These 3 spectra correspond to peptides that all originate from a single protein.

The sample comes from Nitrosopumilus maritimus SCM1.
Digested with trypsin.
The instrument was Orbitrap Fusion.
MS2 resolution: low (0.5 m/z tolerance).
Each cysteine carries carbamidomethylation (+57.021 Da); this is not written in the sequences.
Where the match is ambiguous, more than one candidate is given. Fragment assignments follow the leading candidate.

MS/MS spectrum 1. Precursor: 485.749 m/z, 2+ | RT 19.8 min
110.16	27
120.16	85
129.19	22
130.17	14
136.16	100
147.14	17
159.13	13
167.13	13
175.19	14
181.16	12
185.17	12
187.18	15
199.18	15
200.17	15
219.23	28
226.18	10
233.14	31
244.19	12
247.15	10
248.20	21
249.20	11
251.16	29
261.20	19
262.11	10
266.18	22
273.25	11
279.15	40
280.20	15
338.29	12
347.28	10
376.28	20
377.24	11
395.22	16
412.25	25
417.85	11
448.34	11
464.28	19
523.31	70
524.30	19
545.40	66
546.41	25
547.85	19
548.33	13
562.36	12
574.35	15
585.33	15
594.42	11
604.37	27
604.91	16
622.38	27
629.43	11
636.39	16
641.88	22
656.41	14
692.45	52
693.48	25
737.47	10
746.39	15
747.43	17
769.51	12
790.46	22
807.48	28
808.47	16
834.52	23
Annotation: 147.14 y1 +K, 248.20 y2 +T, 347.28 y3 +V, 448.34 y4 +T, 545.40 y5 +P, 273.25 y5++, 692.45 y6 +F, 807.48 y7 +D, 279.15 b2 +YD, 523.31 b4 +FP, 129.19 y1-H2O, 790.46 y7-NH3, 261.20 b2-H2O, 251.16 a2, 120.16 imm F, 524.30 b4 iso1, 546.41 y5 iso1, 693.48 y6 iso1, 808.47 y7 iso1
Ranked matches:
* YDFPTVTK - 0.99

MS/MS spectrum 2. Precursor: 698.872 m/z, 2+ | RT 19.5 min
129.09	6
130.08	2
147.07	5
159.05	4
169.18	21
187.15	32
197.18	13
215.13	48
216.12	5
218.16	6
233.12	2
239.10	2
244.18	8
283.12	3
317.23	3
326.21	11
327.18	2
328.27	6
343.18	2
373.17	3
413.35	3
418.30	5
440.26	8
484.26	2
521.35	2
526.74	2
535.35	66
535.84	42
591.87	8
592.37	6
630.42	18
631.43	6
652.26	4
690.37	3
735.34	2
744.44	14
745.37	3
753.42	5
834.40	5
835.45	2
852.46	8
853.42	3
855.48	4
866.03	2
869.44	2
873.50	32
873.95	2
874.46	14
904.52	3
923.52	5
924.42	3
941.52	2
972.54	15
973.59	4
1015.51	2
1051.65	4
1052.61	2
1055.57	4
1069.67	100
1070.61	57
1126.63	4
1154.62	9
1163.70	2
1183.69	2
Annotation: 147.07 y1 +K, 218.16 y2 +A, 317.23 y3 +V, 418.30 y4 +T, 630.42 y6 +PD, 744.44 y7 +N, 873.50 y8 +E, 972.54 y9 +V, 1069.67 y10 +P, 535.35 y10++, 591.87 y11++ +I, 215.13 b2 +DV, 328.27 b3 +I, 129.09 y1-H2O, 855.48 y8-H2O, 1051.65 y10-H2O, 197.18 b2-H2O, 187.15 a2, 631.43 y6 iso1, 745.37 y7 iso1, 973.59 y9 iso1, 1070.61 y10 iso1
Ranked matches:
* DVIPVENPDTVAK - 0.99

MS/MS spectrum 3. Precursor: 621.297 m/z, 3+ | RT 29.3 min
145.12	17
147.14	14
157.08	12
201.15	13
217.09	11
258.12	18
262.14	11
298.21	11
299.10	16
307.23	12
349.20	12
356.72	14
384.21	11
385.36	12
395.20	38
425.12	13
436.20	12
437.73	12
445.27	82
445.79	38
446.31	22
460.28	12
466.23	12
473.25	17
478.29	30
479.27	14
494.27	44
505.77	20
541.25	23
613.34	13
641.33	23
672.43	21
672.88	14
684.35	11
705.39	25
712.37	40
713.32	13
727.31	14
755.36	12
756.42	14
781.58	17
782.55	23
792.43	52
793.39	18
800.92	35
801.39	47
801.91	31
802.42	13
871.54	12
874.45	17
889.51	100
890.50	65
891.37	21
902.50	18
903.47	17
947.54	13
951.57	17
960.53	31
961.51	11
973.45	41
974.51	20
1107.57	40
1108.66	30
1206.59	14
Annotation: 147.14 y1 +K, 349.20 y3 +MA, 478.29 y4 +E, 705.39 y6 +NI, 792.43 y7 +S, 889.51 y8 +P, 445.27 y8++, 960.53 y9 +A, 1107.57 y10 +F, 1206.59 y11 +V, 672.43 y12++ +H, 800.92 y14++ +PC, 874.45 y15++ +F, 262.14 b3 +GGF, 755.36 b7, 902.50 b8 +F, 973.45 b9 +A, 201.15 y2-NH3, 460.28 y4-H2O, 793.39 y7 iso1, 890.50 y8 iso1, 961.51 y9 iso1, 974.51 b9 iso1, 1108.66 y10 iso1
Ranked matches:
* GGFPCHVFAPSNIEMAK - 0.99

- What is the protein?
  Threonine synthase (Nmar_1549, A9A4Z1).

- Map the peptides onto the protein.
  YDFPTVTK (34-41), GGFPCHVFAPSNIEMAK (143-159), DVIPVENPDTVAK (282-294).

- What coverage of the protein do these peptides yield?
  The peptides include 38 of the 404 residues of the protein (9%).